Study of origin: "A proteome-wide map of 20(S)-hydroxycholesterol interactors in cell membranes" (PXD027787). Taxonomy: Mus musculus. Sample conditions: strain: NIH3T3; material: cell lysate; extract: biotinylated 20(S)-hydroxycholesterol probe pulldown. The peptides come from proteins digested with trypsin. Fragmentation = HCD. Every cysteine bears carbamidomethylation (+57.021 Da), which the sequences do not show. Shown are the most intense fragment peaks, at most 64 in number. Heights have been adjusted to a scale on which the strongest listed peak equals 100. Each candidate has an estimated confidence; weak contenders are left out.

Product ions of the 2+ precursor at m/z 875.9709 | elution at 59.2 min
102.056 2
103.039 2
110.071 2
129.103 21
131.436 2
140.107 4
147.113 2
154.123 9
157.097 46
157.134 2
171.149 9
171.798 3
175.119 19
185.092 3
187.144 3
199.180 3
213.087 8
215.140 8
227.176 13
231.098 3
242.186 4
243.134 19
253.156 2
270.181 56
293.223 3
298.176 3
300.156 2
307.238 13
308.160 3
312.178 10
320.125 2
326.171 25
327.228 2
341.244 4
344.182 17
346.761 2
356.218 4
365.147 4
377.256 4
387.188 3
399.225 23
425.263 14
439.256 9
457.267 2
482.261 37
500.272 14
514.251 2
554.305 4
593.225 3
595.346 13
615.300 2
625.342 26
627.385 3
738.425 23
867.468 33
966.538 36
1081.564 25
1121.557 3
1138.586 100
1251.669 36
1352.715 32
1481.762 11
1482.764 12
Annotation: y1 +R 175.119, y2 +H 312.178, y3 +L 425.263, y4 +E 554.305, y5 +A 625.342, y6 +I 738.425, y7 +E 867.468, y8 +V 966.538, y9 +D 1081.564, y10 +G 1138.586, y11 +L 1251.669, y12 +T 1352.715, y13 +E 1481.762, b1 +[+43.0058]-L 157.097, b2 +L 270.181, b3 +E 399.225, b4 +T 500.272, y10-NH3 1121.557, b4-H2O 482.261, b5-H2O 595.346, a1 129.103, a2 242.186, internal TL-CO 187.144, internal ET-H2O 213.087, internal TL 215.140, internal ET 231.098, internal LE 243.134, internal LET-H2O 326.171, internal LET 344.182, internal TLGD 387.188, internal LETL 457.267, E immonium 102.056, H immonium 110.071, y13 13C 1482.764
Best match: [+43.0058]-LLETLGDVEIAELHR [90%]
Mods: carbamylation on the N-terminus | Elemental formula: C76H127N21O26 | Calculated monoisotopic mass: 1749.9261 Da | Error: +0.6 ppm | Intensity explained: 85% | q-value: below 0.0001 | Order not shown by the fragments: none